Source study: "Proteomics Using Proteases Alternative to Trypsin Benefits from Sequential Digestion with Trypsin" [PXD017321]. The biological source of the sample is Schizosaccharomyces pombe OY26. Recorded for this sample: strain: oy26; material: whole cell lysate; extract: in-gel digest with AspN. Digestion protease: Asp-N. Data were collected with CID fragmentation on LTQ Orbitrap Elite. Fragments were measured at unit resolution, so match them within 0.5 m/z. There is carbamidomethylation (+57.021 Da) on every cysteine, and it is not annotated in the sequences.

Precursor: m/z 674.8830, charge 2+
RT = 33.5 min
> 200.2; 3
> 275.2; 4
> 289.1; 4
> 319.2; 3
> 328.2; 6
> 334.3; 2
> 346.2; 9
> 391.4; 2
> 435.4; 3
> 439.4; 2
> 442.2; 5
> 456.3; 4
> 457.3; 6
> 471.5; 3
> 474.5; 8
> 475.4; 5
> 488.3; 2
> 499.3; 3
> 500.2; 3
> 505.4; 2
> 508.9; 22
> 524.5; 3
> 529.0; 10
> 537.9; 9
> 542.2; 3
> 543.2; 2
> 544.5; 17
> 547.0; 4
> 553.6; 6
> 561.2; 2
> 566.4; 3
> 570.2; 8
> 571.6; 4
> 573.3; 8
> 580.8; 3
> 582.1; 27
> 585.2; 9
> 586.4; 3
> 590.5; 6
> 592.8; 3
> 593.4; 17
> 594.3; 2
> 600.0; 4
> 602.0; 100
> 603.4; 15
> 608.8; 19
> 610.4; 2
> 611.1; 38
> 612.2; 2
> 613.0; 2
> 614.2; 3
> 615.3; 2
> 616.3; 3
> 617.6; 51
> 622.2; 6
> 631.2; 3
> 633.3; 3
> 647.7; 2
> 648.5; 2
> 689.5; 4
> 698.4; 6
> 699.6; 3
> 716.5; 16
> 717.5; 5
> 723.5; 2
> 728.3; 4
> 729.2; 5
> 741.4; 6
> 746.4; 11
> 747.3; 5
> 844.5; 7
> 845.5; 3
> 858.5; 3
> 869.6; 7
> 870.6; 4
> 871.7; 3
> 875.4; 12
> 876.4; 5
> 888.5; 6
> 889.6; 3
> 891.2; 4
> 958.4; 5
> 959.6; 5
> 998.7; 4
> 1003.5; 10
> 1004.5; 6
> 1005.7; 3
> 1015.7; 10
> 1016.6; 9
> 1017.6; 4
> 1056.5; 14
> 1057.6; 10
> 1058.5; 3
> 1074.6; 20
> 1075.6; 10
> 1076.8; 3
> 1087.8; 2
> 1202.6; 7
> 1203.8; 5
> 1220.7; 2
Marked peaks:
  275.2 y2
  328.2 y3-H2O
  334.3 b3
  346.2 y3
  456.3 y4-H2O
  457.3 y4-NH3
  474.5 y4
  488.3 b5-NH3
  537.9 b10++
  582.1 y10++
  602.0 b11++
  603.4 y5
  616.3 b6-NH3
  617.6 y11++
  633.3 b6
  698.4 y6-H2O
  699.6 y6-H2O M+1
  716.5 y6
  717.5 y6 M+1
  728.3 b7-H2O
  746.4 b7
  747.3 b7 M+1
  844.5 y7
  845.5 y7 M+1
  858.5 b8-NH3
  875.4 b8
  876.4 b8 M+1
  1003.5 b9
  1004.5 b9 M+1
  1015.7 y9
  1056.5 b10-H2O
  1074.6 b10
  1075.6 b10 M+1
  1202.6 b11
Rank 1: DAFGNKIEKAKK
P(correct): 99%
Modifications: none | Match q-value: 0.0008 | Organism: Schizosaccharomyces pombe | Neutral mass: 1347.751 Da